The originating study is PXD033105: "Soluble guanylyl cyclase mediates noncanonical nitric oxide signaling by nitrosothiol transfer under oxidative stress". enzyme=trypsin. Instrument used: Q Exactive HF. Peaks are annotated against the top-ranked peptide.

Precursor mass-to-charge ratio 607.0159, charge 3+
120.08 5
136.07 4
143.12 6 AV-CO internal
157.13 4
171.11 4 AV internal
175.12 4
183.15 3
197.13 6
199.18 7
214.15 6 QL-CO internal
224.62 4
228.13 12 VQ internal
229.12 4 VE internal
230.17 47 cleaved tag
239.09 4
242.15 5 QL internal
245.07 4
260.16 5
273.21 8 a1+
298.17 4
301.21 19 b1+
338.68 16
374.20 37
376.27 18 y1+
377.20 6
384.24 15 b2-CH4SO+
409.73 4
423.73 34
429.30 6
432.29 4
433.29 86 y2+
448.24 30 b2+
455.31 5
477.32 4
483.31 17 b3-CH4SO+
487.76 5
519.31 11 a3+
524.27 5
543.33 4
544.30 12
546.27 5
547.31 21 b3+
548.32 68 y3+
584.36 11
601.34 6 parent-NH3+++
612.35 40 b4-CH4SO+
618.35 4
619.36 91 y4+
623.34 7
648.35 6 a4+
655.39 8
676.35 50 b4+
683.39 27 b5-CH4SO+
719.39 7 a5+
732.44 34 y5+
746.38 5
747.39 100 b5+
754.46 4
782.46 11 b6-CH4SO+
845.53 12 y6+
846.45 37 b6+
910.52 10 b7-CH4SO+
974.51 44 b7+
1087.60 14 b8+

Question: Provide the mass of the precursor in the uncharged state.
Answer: 1818.026 Da, i.e. (m/z − 1.00728) × 3.

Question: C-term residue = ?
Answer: Lysine, K.

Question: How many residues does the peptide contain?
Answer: Residues: 13.

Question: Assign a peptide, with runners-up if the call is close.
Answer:
#1 [TMT6plex]-AM[Oxidation]VEAVQLIADGK[TMT6plex] 99%

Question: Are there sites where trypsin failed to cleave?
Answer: Zero missed sites.

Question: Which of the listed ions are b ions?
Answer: b1, b2, b3, b4, b5, b6, b7 and b8.

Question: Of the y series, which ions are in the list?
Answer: y1, y2, y3, y4, y5 and y6.

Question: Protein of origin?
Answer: Mitochondrial 10-formyltetrahydrofolate dehydrogenase (Aldh1l2, Q8K009, Mus musculus), residues 197 to 209; number of other genes with the same peptide: 2.